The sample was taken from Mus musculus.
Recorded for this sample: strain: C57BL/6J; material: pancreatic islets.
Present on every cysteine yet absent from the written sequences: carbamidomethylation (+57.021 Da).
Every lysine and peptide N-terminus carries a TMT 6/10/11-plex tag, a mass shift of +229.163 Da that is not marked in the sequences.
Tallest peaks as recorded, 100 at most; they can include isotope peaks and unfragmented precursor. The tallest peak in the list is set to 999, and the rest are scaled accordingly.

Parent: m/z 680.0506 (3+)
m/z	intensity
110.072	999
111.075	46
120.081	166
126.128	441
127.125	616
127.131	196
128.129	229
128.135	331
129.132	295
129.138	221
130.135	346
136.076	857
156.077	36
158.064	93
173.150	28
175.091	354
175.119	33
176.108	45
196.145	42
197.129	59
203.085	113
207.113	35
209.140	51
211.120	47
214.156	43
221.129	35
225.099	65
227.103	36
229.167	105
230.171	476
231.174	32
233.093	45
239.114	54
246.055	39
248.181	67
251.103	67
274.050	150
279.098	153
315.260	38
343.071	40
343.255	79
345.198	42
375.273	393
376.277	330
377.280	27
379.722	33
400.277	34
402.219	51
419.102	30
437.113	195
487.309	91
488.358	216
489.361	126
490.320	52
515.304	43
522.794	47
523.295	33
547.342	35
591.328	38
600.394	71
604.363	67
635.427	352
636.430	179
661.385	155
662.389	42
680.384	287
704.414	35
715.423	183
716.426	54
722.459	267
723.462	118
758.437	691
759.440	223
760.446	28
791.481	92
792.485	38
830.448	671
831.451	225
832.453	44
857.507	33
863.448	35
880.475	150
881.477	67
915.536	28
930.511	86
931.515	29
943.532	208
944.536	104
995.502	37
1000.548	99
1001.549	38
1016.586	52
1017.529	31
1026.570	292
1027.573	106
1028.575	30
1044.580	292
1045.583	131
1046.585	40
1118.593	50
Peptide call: IGSLDN[+0.9840]ITHVPGGGNK [near certain]
Mods: deamidation on N6 | Elemental formula: C83[13C]8H150N22[15N]2O28 | Explained intensity: 57% | Cleavages seen: 14 of 15 | Order not shown by the fragments: N15-K16
Fragment ions: 110.072 -> imm(H) | 758.437 -> y6 | 830.448 -> b6 | 127.125 -> reporter | 230.171 -> whole tag | 126.128 -> reporter | 130.135 -> reporter | 128.135 -> reporter | 129.132 -> reporter | 1026.570 -> b8-H2O | 1044.580 -> b8 | 128.129 -> reporter | 831.451 -> b6 13C | 759.440 -> y6 13C | 129.138 -> reporter | 943.532 -> b7 | 127.131 -> reporter | 715.423 -> b5 | 661.385 -> y5 | 1045.583 -> b8 13C | 1027.573 -> b8-H2O 13C | 944.536 -> b7 13C | 487.309 -> b3 | 343.255 -> b1 | 600.394 -> b4 | 604.363 -> y4 | 716.426 -> b5 13C | 1016.586 -> a8 | 490.320 -> y2 | 111.075 -> imm(H) 13C | 832.453 -> b6 13C2 | 662.389 -> y5 13C | 1046.585 -> b8 13C2 | 315.260 -> a1 | 591.328 -> b9^2 | 547.342 -> y3 | 400.277 -> b2 | 379.722 -> y6^2 | 857.507 -> y7 | 231.174 -> whole tag 13C | 1028.575 -> b8-H2O 13C2 | 915.536 -> a7 | 760.446 -> y6 13C2